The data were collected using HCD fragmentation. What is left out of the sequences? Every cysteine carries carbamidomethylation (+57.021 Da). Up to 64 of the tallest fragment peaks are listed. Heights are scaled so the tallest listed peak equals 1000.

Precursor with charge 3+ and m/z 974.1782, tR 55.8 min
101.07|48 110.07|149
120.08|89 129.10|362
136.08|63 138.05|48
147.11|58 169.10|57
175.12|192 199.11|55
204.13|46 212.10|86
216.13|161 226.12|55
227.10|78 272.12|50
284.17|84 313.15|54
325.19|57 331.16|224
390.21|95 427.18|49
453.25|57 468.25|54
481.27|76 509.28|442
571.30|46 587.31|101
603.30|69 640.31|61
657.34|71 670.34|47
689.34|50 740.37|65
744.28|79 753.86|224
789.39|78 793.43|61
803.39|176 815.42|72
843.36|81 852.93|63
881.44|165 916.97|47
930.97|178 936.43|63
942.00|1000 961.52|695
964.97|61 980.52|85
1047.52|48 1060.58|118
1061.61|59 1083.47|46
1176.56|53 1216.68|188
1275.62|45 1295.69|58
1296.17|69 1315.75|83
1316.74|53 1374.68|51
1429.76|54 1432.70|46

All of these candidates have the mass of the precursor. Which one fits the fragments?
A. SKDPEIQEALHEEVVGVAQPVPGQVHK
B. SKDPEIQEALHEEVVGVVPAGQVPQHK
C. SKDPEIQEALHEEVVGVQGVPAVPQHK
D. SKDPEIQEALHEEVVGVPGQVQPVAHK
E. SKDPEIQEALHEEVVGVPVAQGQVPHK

Result: B, SKDPEIQEALHEEVVGVVPAGQVPQHK. b and y ions that find a matching peak: 15 for A, 20 for B, 16 for C, 15 for D and 16 for E.

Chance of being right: 0.99
Matched peaks: [(961.52, "y9"), (509.28, "y4"), (129.10, "y1-H2O"), (753.86, "b13++"), (331.16, "b3"), (1216.68, "y12"), (930.97, "b17++"), (803.39, "b14++"), (881.44, "b16++"), (216.13, "b2"), (110.07, "imm(H)"), (1060.58, "y10"), (980.52, "b18++"), (284.17, "y2"), (1315.75, "y13"), (227.10, "internal-PE"), (481.27, "y9++"), (852.93, "b15++"), (793.43, "y7"), (147.11, "y1"), (1295.69, "y24++"), (325.19, "internal-QVP"), (169.10, "internal-PA"), (453.25, "internal-QVPQ"), (199.11, "b2-NH3"), (226.12, "internal-PQ"), (313.15, "b3-H2O"), (468.25, "internal-PEIQ"), (689.34, "b12++"), (101.07, "imm(Q)"), (670.34, "b6")]